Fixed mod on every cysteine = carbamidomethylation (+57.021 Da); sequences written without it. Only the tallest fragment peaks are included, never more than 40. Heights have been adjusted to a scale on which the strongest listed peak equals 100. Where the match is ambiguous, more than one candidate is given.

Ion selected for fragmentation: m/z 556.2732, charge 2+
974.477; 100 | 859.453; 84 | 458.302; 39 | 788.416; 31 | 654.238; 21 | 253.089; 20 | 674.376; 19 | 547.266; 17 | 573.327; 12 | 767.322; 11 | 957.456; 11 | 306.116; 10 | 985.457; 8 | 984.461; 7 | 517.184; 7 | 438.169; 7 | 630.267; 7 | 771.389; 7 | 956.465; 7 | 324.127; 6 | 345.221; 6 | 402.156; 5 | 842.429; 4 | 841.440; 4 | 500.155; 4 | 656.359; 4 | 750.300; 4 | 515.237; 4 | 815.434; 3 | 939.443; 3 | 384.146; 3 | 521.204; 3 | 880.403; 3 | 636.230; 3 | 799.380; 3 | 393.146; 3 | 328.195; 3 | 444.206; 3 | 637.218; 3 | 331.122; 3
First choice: HDANTDLIGR (0.99)
Modified residues: none
Formula: C45H74N16O17
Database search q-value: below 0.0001
Fragment assignments:
253.089 → b2
306.116 → b3-H2O
324.127 → b3
328.195 → y3-NH3
331.122 → internal-NTD
345.221 → y3
402.156 → internal-DANT
438.169 → b4
444.206 → internal-NTDL
458.302 → y4
521.204 → b5-H2O
547.266 → parent-H2O²⁺
573.327 → y5
636.230 → b6-H2O
637.218 → b6-NH3
654.238 → b6
656.359 → y6-H2O
674.376 → y6
750.300 → b7-NH3
767.322 → b7
771.389 → y7-NH3
788.416 → y7
841.440 → y8-H2O
842.429 → y8-NH3
859.453 → y8
880.403 → b8
956.465 → y9-H2O
957.456 → y9-NH3
974.477 → y9

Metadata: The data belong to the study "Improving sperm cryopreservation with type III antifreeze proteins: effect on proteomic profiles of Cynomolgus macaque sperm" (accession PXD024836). Digestion protease: trypsin. Acquired on timsTOF Pro.